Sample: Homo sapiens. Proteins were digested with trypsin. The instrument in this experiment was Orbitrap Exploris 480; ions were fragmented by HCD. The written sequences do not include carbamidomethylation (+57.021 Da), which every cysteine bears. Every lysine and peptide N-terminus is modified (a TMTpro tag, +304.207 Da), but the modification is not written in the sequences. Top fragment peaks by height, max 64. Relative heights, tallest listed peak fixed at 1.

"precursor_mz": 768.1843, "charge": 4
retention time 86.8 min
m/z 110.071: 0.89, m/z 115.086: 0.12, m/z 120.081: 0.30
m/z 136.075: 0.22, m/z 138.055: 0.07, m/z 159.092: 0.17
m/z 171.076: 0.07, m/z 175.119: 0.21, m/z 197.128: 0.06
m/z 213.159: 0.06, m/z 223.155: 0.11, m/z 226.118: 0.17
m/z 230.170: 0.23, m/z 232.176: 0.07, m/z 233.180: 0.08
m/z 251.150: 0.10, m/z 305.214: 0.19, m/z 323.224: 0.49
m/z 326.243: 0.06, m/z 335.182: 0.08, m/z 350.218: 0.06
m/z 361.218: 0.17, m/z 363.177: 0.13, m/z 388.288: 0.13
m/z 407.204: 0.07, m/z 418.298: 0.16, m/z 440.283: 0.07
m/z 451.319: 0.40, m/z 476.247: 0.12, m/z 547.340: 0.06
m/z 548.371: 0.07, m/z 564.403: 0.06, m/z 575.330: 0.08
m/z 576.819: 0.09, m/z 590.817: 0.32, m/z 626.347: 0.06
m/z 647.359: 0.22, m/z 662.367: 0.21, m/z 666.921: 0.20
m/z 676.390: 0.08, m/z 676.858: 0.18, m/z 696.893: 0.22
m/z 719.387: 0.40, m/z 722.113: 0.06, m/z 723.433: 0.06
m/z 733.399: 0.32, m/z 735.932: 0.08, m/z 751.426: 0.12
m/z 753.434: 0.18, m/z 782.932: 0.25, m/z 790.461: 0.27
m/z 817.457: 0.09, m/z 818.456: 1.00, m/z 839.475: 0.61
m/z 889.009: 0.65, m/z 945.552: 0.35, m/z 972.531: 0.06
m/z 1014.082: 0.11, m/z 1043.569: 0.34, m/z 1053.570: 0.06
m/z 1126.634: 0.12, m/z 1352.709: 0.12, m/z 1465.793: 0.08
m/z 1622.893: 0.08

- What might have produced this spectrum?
  1. IEDGVPQHLVLVLGGKSQDDVSR	99%

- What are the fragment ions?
  immonium H	110.071
y(1)	175.119
int VP	197.128
int LV	213.159
int HL-28	223.155
int PQ	226.118
int HL	251.150
cleaved tag	305.214
int LVL	326.243
int HLV	350.218
y(3)	361.218
int PQH	363.177
b(1)	418.298
y(4)	476.247
b(2)	547.340
int PQHLV	575.330
b(8)^2	590.817
b(9)^2	647.359
b(3)	662.367
y(16)^3	676.390
y(10)^2	676.858
b(10)^2	696.893
b(4)	719.387
y(11)^2	733.399
y(18)^3	751.426
b(11)^2	753.434
y(12)^2	782.932
a(5)	790.461
b(5)	818.456
y(13)^2	839.475
y(14)^2	889.009
y(15)^2	945.552
y(16)^2	1014.082
b(7)	1043.569
y(18)^2	1126.634
y(10)	1352.709
y(11)	1465.793

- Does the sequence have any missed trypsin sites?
  Missed after K16; count 1.